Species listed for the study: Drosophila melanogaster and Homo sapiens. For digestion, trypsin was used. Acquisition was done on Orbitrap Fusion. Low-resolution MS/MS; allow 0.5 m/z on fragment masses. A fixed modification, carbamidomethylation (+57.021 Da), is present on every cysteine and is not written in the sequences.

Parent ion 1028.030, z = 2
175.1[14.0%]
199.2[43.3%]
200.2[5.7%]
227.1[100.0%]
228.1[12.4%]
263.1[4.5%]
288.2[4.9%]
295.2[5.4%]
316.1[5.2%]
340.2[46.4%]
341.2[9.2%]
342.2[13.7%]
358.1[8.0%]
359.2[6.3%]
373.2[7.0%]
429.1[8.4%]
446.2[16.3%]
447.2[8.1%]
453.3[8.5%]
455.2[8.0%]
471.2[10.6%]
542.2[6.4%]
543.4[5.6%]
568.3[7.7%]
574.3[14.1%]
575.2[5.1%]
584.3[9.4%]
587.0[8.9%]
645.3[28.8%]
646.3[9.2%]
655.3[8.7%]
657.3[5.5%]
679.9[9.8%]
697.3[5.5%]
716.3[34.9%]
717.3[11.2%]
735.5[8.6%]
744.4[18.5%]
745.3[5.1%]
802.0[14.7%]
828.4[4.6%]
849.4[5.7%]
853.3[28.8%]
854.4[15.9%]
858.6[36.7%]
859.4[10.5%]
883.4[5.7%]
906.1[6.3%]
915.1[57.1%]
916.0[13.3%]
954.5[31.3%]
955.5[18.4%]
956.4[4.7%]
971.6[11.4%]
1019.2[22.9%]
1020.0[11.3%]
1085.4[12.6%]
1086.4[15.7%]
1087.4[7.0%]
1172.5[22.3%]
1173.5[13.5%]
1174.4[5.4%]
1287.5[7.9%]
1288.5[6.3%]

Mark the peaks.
{"175.1": "y(1)+", "288.2": "y(2)+", "359.2": "y(3)+", "446.2": "y(4)+", "574.3": "y(5)+", "645.3": "y(6)+", "716.3": "y(7)+", "853.3": "y(8)+", "954.5": "y(9)+", "1085.4": "y(10)+", "1172.5": "y(11)+", "587.0": "y(11)++", "1287.5": "y(12)+", "679.9": "y(13)++", "744.4": "y(14)++", "802.0": "y(15)++", "858.6": "y(16)++", "915.1": "y(17)++", "971.6": "y(18)++", "227.1": "b(2)+", "340.2": "b(3)+", "453.3": "b(4)+", "568.3": "b(5)+", "697.3": "b(6)+", "883.4": "b(8)+", "342.2": "y(3)-NH3+", "429.1": "y(4)-NH3+", "735.5": "y(14)-H2O++", "199.2": "a(2)+", "1019.2": "precursor-H2O++", "575.2": "y(5)+ iso1", "646.3": "y(6)+ iso1", "717.3": "y(7)+ iso1", "854.4": "y(8)+ iso1", "955.5": "y(9)+ iso1", "1173.5": "y(11)+ iso1", "1288.5": "y(12)+ iso1"}

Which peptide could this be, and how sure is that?
- IIILDEADSMTHAAQSALR (firm, 99%)